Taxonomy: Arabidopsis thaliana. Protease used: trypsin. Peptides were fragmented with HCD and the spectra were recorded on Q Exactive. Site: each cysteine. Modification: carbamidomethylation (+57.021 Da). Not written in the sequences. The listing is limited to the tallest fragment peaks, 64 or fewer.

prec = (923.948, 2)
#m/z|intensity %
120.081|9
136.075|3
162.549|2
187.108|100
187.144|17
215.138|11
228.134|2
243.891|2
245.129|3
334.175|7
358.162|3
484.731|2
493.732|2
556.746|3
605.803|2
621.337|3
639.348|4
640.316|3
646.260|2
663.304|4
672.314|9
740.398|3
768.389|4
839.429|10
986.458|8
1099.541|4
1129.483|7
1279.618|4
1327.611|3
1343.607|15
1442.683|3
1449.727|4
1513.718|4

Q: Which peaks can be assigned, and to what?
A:
187.108,y2
334.175,y3
215.138,b2
639.348,b6
768.389,b7
839.429,b8
986.458,b9
493.732,b9++
1099.541,b10
1343.607,b12
672.314,b12++
1442.683,b13
1513.718,b14
1327.611,y12-H2O
621.337,b6-H2O
484.731,b9-H2O++
1279.618,b12-CH4SO
663.304,b12-H2O++
1449.727,b14-CH4SO
187.144,a2
245.129,FP internal
358.162,LED internal
120.081,imm(F)

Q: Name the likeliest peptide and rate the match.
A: TLTSVHEAM[Oxidation]LEDVAFPA - almost certain

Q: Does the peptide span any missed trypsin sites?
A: Count: 0.

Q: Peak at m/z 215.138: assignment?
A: m/z 215.138 represents b2, namely the first 2 residues (TL), charge 1+.

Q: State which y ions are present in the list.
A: y2 and y3.